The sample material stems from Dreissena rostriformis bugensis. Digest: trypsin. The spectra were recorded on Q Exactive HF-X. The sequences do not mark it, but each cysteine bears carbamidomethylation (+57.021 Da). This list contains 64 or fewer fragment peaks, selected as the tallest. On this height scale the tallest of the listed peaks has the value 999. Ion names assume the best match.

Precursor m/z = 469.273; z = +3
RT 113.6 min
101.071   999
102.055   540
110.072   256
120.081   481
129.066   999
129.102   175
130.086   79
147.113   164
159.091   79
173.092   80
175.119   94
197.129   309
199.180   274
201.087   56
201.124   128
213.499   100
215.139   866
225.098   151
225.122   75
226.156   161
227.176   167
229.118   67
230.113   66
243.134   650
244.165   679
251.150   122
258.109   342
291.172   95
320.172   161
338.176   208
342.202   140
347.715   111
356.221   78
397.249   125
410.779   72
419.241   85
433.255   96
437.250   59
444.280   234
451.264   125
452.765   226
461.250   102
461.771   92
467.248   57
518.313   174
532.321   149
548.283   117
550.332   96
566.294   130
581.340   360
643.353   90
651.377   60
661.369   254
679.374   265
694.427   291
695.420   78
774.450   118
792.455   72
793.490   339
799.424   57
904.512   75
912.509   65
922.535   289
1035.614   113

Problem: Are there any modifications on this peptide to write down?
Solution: Nope.

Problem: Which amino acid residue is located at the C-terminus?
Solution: That is lysine (K).

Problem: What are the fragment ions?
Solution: 101.071 a2, 102.055 immonium E, 110.072 immonium H, 129.066 b2, 129.102 y1-H2O, 130.086 y1-NH3, 147.113 y1, 173.092 AE-CO internal, 199.180 IL-CO internal, 201.087 AE internal, 201.124 SL internal, 215.139 EI-CO internal, 225.098 HS internal, 225.122 EI-H2O internal, 226.156 y2-H2O, 227.176 IL internal, 229.118 EV internal, 230.113 a3, 243.134 EI internal, 244.165 y2, 251.150 LH internal, 258.109 b3, 291.172 y5^2, 342.202 LEV internal, 347.715 y6^2, 397.249 y7^2, 437.250 VLHS internal, 444.280 y4, 451.264 LHSL internal, 452.765 y8-H2O^2, 461.771 y8^2, 518.313 y9^2, 581.340 y5, 694.427 y6, 793.490 y7, 904.512 y8-H2O, 922.535 y8, 1035.614 y9

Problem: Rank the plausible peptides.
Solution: GAEILEVLHSLPK (confidence 0.99)

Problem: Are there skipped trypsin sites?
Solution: No site was missed.

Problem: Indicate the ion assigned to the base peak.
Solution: m/z 101.071 is assigned as a2, that is, the first 2 residues (GA), charge 1+, minus CO.

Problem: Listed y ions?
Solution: y1, y2, y4, y5, y6, y7, y8 and y9.